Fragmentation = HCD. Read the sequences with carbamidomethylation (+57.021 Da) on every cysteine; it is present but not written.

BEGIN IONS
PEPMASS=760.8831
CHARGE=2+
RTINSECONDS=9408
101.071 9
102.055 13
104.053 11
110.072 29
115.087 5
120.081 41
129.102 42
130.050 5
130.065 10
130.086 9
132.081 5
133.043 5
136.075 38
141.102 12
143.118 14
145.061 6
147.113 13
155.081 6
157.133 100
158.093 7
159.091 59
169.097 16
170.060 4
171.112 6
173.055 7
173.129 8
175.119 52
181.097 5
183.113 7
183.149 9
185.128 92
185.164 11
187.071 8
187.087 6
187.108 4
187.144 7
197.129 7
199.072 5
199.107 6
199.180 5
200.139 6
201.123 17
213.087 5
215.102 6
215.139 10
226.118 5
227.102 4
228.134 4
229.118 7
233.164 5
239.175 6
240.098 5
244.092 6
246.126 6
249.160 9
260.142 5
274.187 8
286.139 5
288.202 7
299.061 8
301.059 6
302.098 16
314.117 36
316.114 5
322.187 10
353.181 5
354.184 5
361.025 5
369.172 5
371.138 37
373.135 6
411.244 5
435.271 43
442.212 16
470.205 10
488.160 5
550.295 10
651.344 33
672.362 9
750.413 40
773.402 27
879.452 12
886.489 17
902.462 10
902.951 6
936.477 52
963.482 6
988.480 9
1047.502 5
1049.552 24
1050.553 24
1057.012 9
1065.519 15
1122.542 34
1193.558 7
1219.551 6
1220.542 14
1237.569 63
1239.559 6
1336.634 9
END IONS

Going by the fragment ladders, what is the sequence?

The uncharged mass of the precursor at m/z 760.8831 (2+) is 1519.752 Da.

y ladder, starting at 19.018 for water plus a proton, read from the C-terminus:
y1 175.119: +156.101 = R
y2 288.202: +113.083 = L/I
y3 435.271: +147.069 = F
y4 550.295: +115.024 = D
y5 651.344: +101.049 = T
y6 750.413: +99.069 = V
y7 879.452: +129.039 = E
y8 936.477: +57.025 = G
y9 1065.519: +129.042 = E
y10 1122.542: +57.023 = G
y11 1237.569: +115.027 = maybe D
y12 1336.634: +99.065 = V
Taking the last y ion from MH+ leaves 184.12 = a gap (could be A + L/I, in either order)

These singly charged ions give only part of the sequence: [184.12 Da]V[115.027 Da]GEGEVTDFLR. Any L could be I.

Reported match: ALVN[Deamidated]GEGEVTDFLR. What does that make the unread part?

AL accounts for the 184.12 gap (calc. 184.121).
N[Deamidated] accounts for the 115.027 gap (calc. 115.027).
Calculated mass 1519.752 Da; observed 1519.752 Da.

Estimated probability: 99%
Peak identities: y_1 (175.12), y_2 (288.20), y_3 (435.27), y_4 (550.30), y_5 (651.34), y_6 (750.41), y_7 (879.45), y_8 (936.48), y_9 (1065.52), y_10 (1122.54), y_11 (1237.57), y_12 (1336.63), b_2 (185.13), y_1-17 (158.09), y_9-18 (1047.50), y_11-18 (1219.55), y_11-17 (1220.54), a_2 (157.13), int. N[Deamidated]G-28 (145.06), int. N[Deamidated]G (173.06), int. VT-28 (173.13), int. VT-18 (183.11), int. GE (187.07), int. VN[Deamidated]-28 (187.11), int. VT (201.12), int. VN[Deamidated] (215.10), int. EV (229.12), int. GEG (244.09), int. GEV (286.14), int. N[Deamidated]GE (302.10), int. EGE (316.11), int. GEGE (373.14), E immonium (102.06), F immonium (120.08)